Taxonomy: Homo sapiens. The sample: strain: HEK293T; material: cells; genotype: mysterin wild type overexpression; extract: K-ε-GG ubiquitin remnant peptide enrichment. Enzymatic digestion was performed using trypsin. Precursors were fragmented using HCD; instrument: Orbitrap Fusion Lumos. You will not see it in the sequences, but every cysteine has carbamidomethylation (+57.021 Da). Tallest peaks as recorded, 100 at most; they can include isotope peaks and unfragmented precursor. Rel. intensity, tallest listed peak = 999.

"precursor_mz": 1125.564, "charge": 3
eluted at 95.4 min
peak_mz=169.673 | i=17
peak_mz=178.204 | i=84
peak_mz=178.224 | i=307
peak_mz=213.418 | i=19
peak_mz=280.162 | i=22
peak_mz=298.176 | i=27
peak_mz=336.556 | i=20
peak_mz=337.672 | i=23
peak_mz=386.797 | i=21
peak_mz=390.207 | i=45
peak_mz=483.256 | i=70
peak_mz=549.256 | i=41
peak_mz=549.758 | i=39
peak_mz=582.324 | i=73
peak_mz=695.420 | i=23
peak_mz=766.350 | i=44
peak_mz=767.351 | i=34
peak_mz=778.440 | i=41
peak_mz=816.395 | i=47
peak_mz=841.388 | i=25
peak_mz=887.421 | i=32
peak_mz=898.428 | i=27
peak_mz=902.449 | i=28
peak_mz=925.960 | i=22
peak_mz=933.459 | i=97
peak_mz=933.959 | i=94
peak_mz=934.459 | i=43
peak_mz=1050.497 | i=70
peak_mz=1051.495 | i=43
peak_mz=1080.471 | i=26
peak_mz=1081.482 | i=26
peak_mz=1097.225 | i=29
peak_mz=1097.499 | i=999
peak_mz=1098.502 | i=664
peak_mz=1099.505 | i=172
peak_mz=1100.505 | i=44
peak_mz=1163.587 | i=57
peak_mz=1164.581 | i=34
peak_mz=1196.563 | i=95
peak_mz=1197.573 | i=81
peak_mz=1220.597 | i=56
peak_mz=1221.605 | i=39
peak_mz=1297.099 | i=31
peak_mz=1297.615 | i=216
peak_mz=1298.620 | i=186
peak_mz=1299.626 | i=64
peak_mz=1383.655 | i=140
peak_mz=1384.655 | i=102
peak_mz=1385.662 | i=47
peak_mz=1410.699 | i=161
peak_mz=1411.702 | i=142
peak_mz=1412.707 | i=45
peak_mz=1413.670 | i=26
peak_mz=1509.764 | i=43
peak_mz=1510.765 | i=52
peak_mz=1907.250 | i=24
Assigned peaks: {"390.207": "y3 +SQR", "766.350": "y6 +FND", "1097.499": "y9 +PAY", "549.256": "y9++", "1196.563": "y10 +V", "1297.615": "y11 +T", "1410.699": "y12 +I", "1509.764": "y13 +V", "816.395": "b6", "887.421": "b7 +A", "1050.497": "b8 +Y", "1163.587": "b9 +L", "1220.597": "b10 +G", "1383.655": "b11 +Y", "933.459": "b16++", "1080.471": "y9-NH3", "298.176": "PVT internal", "483.256": "PVTNA internal", "582.324": "PVTNAV internal", "549.758": "y9++ 13C", "767.351": "y6 13C", "933.959": "b16++ 13C", "934.459": "b16++ 13C2", "1051.495": "b8 13C", "1081.482": "y9-NH3 13C", "1098.502": "y9 13C", "1099.505": "y9 13C2", "1100.505": "y9 13C3", "1164.581": "b9 13C", "1197.573": "y10 13C", "1221.605": "b10 13C", "1298.620": "y11 13C", "1299.626": "y11 13C2", "1384.655": "b11 13C", "1385.662": "b11 13C2", "1411.702": "y12 13C", "1412.707": "y12 13C2", "1510.765": "y13 13C"}
Peptide call: MK[GG]EIAEAYLGYPVTNAVITVPAYFNDSQR (confidence 0.90)
Molecular formula: C152H232N38O47S; Share of listed intensity explained: 84%; Bond coverage: 13 of 28; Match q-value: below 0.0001; Source protein: Heat shock 70 kDa protein 1A (HSPA1A, P0DMV8); Neutral mass: 3373.670 Da